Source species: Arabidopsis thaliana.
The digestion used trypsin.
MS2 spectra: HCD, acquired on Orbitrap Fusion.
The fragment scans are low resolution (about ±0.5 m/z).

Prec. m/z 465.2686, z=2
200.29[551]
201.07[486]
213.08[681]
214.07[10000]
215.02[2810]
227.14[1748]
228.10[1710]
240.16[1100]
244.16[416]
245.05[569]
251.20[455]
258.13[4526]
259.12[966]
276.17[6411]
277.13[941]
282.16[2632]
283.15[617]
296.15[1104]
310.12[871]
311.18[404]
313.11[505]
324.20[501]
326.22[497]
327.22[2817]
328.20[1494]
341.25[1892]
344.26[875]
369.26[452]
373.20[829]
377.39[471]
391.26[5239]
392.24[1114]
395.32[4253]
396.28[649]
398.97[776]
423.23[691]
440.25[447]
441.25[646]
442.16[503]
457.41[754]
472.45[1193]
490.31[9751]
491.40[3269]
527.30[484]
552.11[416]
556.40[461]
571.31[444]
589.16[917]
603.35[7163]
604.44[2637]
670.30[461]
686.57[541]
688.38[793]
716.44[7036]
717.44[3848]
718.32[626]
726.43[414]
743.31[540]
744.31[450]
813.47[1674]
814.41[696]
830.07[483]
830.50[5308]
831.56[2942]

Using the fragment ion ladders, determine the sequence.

In neutral form, the 2+ precursor at m/z 465.2686 has a mass of 928.523 Da.

y fragments, read from the C-terminus, starting with one water and one proton (19.018):
y2 276.17: +257.15 = a gap that could be A + W, or E + K/Q, or R + T
y3 391.26: +115.09 = D
y4 490.31: +99.05 = V
y5 603.35: +113.04 = L/I
y6 716.44: +113.09 = L/I
y7 830.50: +114.06 = N
End of the y ladder to MH+: 99.03 = V

Starting from a proton (1.007), the b series reads from the N-terminus:
b2 214.07: +213.06 = a gap that could be G + R, or N + V
b3 327.22: +113.15 = L/I
b4 440.25: +113.03 = L/I

These singly charged ions give only part of the sequence: VNLLVD{257.15}. L is written for L/I.

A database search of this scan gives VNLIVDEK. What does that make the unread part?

EK accounts for the 257.15 gap (calc. 257.138).
Calculated mass 928.523 Da; observed 928.523 Da.

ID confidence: 99%
Ion assignments: {"b2": 214.07, "y2-H2O": 258.13, "y2": 276.17, "b3-NH3": 310.12, "b3": 327.22, "y3-H2O": 373.20, "y3": 391.26, "y3 M+1": 392.24, "b4-NH3": 423.23, "b4": 440.25, "y4": 490.31, "y4 M+1": 491.40, "y5": 603.35, "y5 M+1": 604.44, "y6": 716.44, "y6 M+1": 717.44, "y7-NH3": 813.47, "y7-NH3 M+1": 814.41, "y7": 830.50, "y7 M+1": 831.56}